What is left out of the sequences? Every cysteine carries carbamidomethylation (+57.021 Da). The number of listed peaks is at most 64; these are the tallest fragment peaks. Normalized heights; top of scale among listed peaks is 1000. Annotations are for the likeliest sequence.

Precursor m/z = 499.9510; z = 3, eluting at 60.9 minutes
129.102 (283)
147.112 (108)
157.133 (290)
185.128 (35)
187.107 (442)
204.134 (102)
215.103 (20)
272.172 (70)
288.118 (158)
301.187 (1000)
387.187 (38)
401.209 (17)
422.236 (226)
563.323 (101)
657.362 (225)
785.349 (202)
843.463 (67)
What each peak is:
147.11	y1
204.13	y2
563.32	y11++
657.36	y13++
185.13	b2
129.10	y1-H2O
187.11	y2-NH3
157.13	a2
387.19	internal-STPT
Suggested sequence: AISTPTRPLTNAAGK (fairly confident)
Modifications: none | Elemental formula: C64H112N20O21 | Calculated mass: 1496.8311 Da | Protein match: dGMP, dTMP, dhydroxyCMP kinase (PP_1964, Q88LG8) | Position in protein: 177-191 | Neutral mass: 1496.831 Da

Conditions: The sample analysed here came from Pseudomonas putida KT2440. Sample details: strain: PaW85 (KT2440 isogenic); material: whole cells; genotype: wild type; medium: M9 glucose + casamino acids; time: mid-log phase. The enzyme used for digestion was trypsin. Instrument: LTQ Orbitrap XL.